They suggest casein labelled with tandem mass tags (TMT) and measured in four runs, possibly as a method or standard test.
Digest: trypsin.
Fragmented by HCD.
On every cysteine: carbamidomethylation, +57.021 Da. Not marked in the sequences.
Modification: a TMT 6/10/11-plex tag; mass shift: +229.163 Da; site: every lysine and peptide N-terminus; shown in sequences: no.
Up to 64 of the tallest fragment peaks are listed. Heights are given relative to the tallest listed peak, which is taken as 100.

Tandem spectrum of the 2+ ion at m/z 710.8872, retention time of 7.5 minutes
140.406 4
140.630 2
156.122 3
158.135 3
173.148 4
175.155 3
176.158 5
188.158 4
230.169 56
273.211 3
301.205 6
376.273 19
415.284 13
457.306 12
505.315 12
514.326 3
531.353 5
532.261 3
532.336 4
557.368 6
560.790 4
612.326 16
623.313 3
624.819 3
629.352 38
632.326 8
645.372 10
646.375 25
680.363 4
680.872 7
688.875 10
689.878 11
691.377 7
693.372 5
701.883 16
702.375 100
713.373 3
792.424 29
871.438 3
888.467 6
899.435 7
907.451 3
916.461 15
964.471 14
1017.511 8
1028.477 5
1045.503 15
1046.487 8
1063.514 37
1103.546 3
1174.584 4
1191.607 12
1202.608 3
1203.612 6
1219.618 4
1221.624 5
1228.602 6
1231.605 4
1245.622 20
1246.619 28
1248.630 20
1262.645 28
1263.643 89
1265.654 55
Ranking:
1. ARGDTGEEK: 99%
PTMs: only the fixed ones; Precursor error: -8.8 ppm
Ion assignments: 230.17 [intact tag], 273.21 [a(1)], 301.21 [b(1)], 376.27 [y(1)], 457.31 [b(2)], 505.32 [y(2)], 514.33 [b(3)], 560.79 [y(8)^2+], 612.33 [b(4)-NH3], 629.35 [b(4)], 691.38 [y(4)], 701.88 [prec-H2O^2+], 702.38 [prec-NH3^2+], 713.37 [b(5)-NH3], 792.42 [y(5)], 888.47 [a(7)], 899.44 [b(7)-NH3], 907.45 [y(6)], 916.46 [b(7)], 964.47 [y(7)], 1017.51 [a(8)], 1028.48 [b(8)-NH3], 1045.50 [b(8)], 1103.55 [y(8)-NH3]